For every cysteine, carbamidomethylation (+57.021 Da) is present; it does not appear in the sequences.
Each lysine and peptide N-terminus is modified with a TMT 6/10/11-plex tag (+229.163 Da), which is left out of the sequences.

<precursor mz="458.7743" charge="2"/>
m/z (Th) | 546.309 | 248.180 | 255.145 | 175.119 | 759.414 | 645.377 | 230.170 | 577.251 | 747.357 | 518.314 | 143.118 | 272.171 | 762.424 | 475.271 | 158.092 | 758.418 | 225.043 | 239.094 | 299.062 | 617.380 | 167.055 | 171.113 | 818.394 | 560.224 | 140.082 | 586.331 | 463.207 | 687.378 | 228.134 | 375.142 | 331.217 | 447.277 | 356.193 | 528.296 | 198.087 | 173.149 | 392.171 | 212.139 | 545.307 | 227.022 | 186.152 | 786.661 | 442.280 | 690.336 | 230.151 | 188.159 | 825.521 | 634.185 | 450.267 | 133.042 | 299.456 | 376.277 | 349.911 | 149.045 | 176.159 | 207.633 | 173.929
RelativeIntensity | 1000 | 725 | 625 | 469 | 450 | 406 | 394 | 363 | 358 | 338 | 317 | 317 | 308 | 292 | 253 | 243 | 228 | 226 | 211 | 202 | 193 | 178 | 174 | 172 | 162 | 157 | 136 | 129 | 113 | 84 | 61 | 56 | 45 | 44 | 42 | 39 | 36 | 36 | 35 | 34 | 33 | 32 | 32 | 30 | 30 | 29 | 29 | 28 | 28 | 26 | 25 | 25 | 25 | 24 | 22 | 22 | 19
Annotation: {"175.119": "y1 +R", "272.171": "y2 +P", "442.280": "y4 +AV", "586.331": "y6 +GS", "331.217": "b1 +T", "475.271": "b3 +GS", "546.309": "b4 +A", "645.377": "b5 +V", "158.092": "y1-NH3", "255.145": "y2-NH3", "528.296": "b4-H2O", "447.277": "a3", "518.314": "a4", "617.380": "a5", "230.170": "cleaved tag"}
Best hit: TGSAVPR [fairly confident]
Mods: only the fixed ones; Chemical formula: C36[13C]4H70N11[15N]O12; Monoisotopic mass: 915.5341 Da; Precursor mass error: -0.0 ppm; Cleavages seen: 5 of 6; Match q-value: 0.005; Source protein: Thimet oligopeptidase (THOP1, P52888); Protein's organism: Homo sapiens; Stretches of unproven order: G2-S3

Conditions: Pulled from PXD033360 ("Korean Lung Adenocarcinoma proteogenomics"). The sample was prepared from Homo sapiens. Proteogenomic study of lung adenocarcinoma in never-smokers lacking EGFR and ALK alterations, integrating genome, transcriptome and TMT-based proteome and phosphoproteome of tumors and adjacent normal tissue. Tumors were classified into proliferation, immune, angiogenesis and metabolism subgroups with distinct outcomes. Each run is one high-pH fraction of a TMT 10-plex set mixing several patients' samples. Sample conditions: material: lung tissue; clinical group: never-smoker lung adenocarcinoma without EGFR or ALK alteration; extract: tryptic peptides, high-pH reversed-phase fraction, global proteome; fraction: 5. Peptides were produced with trypsin as the protease. Tandem mass spectra were obtained on Q Exactive by means of HCD fragmentation.